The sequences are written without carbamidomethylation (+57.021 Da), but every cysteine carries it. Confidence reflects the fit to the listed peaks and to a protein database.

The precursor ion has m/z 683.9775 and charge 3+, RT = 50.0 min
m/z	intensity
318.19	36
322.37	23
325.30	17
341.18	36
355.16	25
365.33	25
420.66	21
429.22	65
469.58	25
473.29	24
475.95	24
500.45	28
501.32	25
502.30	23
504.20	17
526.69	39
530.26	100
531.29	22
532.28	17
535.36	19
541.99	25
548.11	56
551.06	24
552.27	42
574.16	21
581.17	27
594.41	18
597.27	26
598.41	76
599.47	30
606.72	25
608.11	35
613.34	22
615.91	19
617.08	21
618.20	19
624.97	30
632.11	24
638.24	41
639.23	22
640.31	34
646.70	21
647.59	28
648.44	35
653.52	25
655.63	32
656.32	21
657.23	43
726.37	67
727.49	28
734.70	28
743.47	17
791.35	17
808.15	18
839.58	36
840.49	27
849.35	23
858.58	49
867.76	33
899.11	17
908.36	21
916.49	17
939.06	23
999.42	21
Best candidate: M[+15.9949]AVTFVGNNTCIQEM[+15.9949]FR
ID confidence: firm
Runners-up: none close
PTMs: oxidation on M1 and oxidation on M15
Calculated mass: 2048.9118 Da
Precursor error: -0.6 ppm
Matched intensity: 26%
Backbone bonds with an ion: 10 of 16
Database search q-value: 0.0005
Fragment matches: 318.19 [b(3)+]; 322.37 [y(2)+]; 475.95 [b(9)++]; 500.45 [y(7)++]; 526.69 [b(10)++]; 551.06 [y(8)++]; 598.41 [y(4)+]; 599.47 [y(4)+ isotope]; 608.11 [y(9)++]; 726.37 [y(5)+]; 727.49 [y(5)+ isotope]; 791.35 [b(14)++]; 839.58 [y(6)+]; 916.49 [y(15)++]; 999.42 [y(7)+]

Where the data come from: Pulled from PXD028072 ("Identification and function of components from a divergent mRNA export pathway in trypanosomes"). The sample under study is from Trypanosoma cruzi Dm28c. Recorded for this sample: strain: Dm28c; genotype: wild type. Proteins were digested with trypsin. Data were collected on LTQ Orbitrap XL ETD. Fragments were measured at unit resolution, so match them within 0.5 m/z.